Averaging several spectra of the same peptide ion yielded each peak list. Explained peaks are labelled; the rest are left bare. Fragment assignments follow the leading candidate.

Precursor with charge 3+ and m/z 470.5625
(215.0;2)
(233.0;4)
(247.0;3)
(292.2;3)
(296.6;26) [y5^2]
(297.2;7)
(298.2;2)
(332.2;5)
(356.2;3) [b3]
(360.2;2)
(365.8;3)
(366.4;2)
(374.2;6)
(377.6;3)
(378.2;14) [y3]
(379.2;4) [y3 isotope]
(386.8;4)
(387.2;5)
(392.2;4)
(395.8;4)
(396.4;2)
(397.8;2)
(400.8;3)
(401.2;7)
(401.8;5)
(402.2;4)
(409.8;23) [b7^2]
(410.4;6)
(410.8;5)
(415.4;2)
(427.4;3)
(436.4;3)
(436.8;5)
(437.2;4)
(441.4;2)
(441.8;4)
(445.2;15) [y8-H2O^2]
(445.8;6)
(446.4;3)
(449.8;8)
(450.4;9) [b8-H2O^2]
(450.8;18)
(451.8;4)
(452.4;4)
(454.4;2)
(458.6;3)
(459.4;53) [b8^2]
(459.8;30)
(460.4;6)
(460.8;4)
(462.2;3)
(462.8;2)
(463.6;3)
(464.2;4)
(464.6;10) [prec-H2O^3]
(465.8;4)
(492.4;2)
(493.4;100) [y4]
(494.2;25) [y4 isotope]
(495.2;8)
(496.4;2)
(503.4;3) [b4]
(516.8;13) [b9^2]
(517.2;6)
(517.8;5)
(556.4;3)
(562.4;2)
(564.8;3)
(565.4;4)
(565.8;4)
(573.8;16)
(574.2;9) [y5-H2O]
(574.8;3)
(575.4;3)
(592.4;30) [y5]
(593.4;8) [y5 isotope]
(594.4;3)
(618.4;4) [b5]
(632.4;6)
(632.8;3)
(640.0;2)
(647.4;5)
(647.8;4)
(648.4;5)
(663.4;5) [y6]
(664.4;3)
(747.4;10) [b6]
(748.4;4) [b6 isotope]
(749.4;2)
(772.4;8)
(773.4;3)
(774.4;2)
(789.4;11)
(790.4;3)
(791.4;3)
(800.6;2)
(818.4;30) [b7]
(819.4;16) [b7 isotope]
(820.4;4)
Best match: KLNFDEAVDAC[+57.0215]K
How sure: 99%
Lower-ranked matches: none
Modifications: carbamidomethylation on C11 | Formula: C60H96N16O21S | Monoisotopic mass: 1408.6657 Da | Bond coverage: 7 of 11 | Order taken from the database: K1-N3, A10-K12

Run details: The sample derives from Danio rerio. Fragmented using CID. Fragment tolerance: 0.5 m/z.